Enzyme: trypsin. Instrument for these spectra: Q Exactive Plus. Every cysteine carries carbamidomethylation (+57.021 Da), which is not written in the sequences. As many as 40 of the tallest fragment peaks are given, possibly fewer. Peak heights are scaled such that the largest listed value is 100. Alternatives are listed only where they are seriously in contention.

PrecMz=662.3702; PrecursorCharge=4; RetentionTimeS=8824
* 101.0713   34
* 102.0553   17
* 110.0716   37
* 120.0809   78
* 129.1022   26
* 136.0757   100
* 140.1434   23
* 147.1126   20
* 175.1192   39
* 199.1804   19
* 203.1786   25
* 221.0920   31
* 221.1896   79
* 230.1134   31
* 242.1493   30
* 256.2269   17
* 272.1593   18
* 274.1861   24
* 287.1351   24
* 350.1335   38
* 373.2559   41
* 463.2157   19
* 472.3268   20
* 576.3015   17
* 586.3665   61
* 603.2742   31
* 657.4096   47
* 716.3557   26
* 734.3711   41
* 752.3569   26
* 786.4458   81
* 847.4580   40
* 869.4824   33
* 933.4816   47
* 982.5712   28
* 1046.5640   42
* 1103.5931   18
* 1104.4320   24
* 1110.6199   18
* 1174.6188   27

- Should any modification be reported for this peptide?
  Yes, this peptide has oxidation on M17.

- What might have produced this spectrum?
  {"YGEILSALITQGLLQLM[Oxidation]EANVVVR": "firm"}

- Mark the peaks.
  136.0757 -> immonium Y, 786.4458 -> y7, 586.3665 -> y5, 933.4816 -> y8, 657.4096 -> y6, 1046.5640 -> y9, 373.2559 -> y3, 734.3711 -> b7, 847.4580 -> b8, 175.1192 -> y1, 350.1335 -> b3, 101.0713 -> immonium Q, 869.4824 -> y8-CH4SO, 230.1134 -> int. TQ, 221.0920 -> b2, 242.1493 -> int. LQ, 982.5712 -> y9-CH4SO, 1174.6188 -> y10, 716.3557 -> b7-H2O, 287.1351 -> int. TQG, 274.1861 -> y2, 472.3268 -> y4, 463.2157 -> b4, 1110.6199 -> y10-CH4SO, 272.1593 -> int. LSA, 576.3015 -> b5, 102.0553 -> immonium E